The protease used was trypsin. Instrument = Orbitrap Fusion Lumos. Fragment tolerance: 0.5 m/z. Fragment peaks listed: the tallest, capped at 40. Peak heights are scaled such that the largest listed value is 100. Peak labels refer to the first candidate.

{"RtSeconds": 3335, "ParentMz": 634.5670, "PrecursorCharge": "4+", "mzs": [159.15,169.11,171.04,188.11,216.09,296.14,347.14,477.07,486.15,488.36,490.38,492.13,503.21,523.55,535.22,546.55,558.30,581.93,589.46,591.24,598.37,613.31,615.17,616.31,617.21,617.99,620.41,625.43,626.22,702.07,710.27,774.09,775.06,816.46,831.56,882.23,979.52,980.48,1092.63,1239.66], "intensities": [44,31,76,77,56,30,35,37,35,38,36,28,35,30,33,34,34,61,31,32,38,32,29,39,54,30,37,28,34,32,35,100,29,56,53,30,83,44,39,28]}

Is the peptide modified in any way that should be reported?
Yes, the peptide bears oxidation on M6.

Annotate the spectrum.
188.11 [a2]; 216.09 [b2]; 296.14 [b3-17]; 488.36 [y4]; 490.38 [y8^2]; 558.30 [b11-18^2]; 620.41 [y10^2]; 702.07 [y11^2]; 774.09 [y13^2]; 816.46 [y7]; 831.56 [y14^2]; 882.23 [y15^2]; 979.52 [y8]; 980.48 [y8 13C]; 1092.63 [y9]; 1239.66 [y10]

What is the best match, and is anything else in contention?
1. NTPPTM(+15.99)DTDGSYFLYSKLNVKK 0.98

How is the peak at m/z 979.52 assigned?
Identity of m/z 979.52: y8 - the last 8 residues (YSKLNVKK), charge 1+.